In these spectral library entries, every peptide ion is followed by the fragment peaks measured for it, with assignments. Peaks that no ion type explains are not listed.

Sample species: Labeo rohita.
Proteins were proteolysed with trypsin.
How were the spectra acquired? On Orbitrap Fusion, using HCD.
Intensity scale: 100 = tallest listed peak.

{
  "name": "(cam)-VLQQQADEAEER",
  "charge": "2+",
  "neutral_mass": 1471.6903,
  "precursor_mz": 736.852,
  "peak_list": [[101.070,4,"immonium Q"],[102.054,2,"immonium E"],[129.101,83,"a1"],[175.118,15,"y1"],[242.185,100,"a2"],[257.123,9,"internal QQ"],[270.180,27,"b2"],[304.159,11,"y2"],[398.235,13,"b3"],[504.241,8,"y4"],[526.291,6,"b4"],[593.260,9,"y10-H2O^2+"],[593.760,11,"y10-H2O^2+ isotope"],[633.282,15,"y5"],[748.305,20,"y6"],[819.344,33,"y7"],[930.378,7,"y8-NH3"],[947.400,33,"y8"],[1058.435,15,"y9-NH3"],[1075.461,40,"y9"],[1185.496,6,"y10-H2O"],[1203.514,66,"y10"],[1316.602,15,"y11"]]
}
Chance of being right: 0.85